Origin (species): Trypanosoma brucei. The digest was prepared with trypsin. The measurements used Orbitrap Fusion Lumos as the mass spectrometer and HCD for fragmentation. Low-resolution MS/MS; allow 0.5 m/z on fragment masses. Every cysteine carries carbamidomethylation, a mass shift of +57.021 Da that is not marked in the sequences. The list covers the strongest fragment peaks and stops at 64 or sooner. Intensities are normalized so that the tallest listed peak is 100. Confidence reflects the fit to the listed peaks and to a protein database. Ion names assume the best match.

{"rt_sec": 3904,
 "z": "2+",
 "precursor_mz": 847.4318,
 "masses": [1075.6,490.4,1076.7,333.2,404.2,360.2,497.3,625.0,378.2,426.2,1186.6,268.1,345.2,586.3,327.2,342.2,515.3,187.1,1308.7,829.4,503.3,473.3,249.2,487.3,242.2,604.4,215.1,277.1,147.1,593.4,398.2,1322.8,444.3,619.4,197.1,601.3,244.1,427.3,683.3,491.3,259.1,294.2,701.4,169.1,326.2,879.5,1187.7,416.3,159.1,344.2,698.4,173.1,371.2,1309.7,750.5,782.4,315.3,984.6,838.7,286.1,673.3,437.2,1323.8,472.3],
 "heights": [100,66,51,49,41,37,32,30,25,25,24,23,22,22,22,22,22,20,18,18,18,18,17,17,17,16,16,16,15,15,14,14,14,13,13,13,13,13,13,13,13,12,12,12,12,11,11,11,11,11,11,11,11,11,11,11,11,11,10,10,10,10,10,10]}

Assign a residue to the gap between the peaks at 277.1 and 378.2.
The gap is 101.1, which matches threonine (T), residue mass 101.0.

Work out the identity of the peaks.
[(147.1, "y1"), (294.2, "y2"), (490.4, "y4"), (750.5, "y6"), (879.5, "y7"), (1075.6, "y9"), (277.1, "b2"), (378.2, "b3"), (472.3, "y4-H2O"), (259.1, "b2-H2O"), (360.2, "b3-H2O"), (698.4, "b6-H2O"), (249.2, "a2"), (473.3, "b4-H2O or y4-NH3"), (601.3, "b5-H2O or y5-H2O"), (619.4, "b5 or y5"), (1186.6, "b10-H2O or y10-NH3"), (838.7, "parent-H2O(2+)"), (1076.7, "y9 isotope")]

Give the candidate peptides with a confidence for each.
EFTLQPVEMEPVFK, probability 0.99

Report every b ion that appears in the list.
b2 and b3.